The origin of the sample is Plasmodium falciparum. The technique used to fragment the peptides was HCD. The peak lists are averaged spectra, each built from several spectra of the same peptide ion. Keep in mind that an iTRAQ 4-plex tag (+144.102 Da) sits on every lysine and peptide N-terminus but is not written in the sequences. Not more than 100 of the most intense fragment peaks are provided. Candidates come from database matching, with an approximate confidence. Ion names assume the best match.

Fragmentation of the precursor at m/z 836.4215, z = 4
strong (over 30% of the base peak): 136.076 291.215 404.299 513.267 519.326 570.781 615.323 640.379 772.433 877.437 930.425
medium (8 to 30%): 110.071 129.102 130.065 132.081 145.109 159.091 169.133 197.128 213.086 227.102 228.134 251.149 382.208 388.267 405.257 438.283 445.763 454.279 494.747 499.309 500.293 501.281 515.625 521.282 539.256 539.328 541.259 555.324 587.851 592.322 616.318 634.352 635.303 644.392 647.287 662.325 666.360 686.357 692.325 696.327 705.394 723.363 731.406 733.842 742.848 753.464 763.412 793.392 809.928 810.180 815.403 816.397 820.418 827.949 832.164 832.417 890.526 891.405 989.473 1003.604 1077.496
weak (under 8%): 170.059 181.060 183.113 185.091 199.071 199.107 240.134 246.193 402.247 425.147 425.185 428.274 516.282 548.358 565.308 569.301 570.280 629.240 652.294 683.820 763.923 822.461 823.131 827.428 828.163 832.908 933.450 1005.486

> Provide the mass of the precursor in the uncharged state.
3341.657 Da = 4 × (m/z − 1.00728).

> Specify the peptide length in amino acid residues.
Number of residues: 24.

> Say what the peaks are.
y1 291.215; y2 438.283; y3 539.328; y4 640.379; y5 753.464; y6 890.526; y6++ 445.763; y7 1003.604; y12++ 772.433; b6++ 513.267; b7++ 570.781; b8++ 635.303; b9++ 692.325; b10++ 742.848; y12-NH3++ 763.923; y13-H2O++ 827.949; b10-H2O++ 733.842; b12-H2O++ 891.405; prec-NH3++++ 832.164; PESNL internal 541.259; H immonium 110.071; Y immonium 136.076; W immonium 159.091; intact tag 145.109; prec-NH3++++ isotope 832.417

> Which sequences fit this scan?
WKGYSDDENTWEPESNLIHLTTFK - very strong, 99%